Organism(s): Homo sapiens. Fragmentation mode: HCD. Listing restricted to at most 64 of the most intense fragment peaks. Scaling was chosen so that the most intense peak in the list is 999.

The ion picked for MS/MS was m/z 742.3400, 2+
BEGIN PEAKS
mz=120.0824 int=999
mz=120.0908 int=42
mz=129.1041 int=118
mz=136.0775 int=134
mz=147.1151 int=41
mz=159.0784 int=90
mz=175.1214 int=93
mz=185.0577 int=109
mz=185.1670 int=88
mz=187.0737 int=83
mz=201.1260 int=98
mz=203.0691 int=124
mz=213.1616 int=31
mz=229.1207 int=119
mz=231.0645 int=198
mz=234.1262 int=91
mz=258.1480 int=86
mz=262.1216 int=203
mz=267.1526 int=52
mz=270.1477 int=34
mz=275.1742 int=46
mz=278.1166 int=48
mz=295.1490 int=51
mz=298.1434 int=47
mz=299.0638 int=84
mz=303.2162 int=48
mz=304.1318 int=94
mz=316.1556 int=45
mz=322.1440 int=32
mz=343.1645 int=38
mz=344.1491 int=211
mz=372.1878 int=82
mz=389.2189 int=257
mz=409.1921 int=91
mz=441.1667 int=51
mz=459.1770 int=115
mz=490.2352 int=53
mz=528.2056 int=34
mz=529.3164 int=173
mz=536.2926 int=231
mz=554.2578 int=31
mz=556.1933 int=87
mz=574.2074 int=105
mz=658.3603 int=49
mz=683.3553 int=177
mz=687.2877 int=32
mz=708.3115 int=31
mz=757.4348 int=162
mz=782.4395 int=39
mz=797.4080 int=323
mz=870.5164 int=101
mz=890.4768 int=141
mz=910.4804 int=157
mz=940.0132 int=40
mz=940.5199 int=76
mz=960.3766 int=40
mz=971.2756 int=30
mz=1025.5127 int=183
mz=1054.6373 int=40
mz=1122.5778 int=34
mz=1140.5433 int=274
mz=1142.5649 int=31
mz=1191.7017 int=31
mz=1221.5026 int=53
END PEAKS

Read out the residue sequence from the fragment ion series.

Neutral precursor mass: 1482.665 Da, from m/z 742.3400 at charge 2+.

The y ions, taken from the C-terminus, build up from water plus a proton (19.018):
y1 147.1151: +128.0973 = K
y2 275.1742: +128.0591 = Q
y3 389.2189: +114.0447 = N
y4 536.2926: +147.0737 = F
y5 683.3553: +147.0627 = F
y6 797.4080: +114.0527 = N
y7 910.4804: +113.0724 = L/I
y8 1025.5127: +115.0323 = D
y9 1140.5433: +115.0306 = D
How far from the last y ion to MH+? 343.13 = an unassigned stretch

b series from the N-terminal end, starting value H+ (1.007):
b2 231.0645: +230.0572 = possibly D + D
b3 344.1491: +113.0846 = L/I
b4 459.1770: +115.0279 = D
b5 574.2074: +115.0304 = D
b6 687.2877: +113.0803 = L/I

Together the steps give <gap 230.0572>LDDLNFFNQK, with each open stretch written as its mass. Any L could be I.

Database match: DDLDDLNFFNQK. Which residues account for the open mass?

DD accounts for the 230.0572 gap (calc. 230.054).
The whole peptide comes to 1482.663 Da, against 1482.665 measured.

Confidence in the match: fairly confident
Ions assigned:
120.08	F immonium
129.10	y1-18
147.12	y1
201.13	internal DL-28
203.07	a2
229.12	internal DL
231.06	b2
234.13	internal NF-28
258.15	y2-17
262.12	internal NF
267.15	internal FF-28
275.17	y2
295.15	internal FF
316.16	a3
343.16	internal DLN
344.15	b3
372.19	y3-17
389.22	y3
409.19	internal NFF
441.17	b4-18
459.18	b4
490.24	internal DLNF
536.29	y4
556.19	b5-18
574.21	b5
683.36	y5
687.29	b6
797.41	y6
910.48	y7
1025.51	y8
1140.54	y9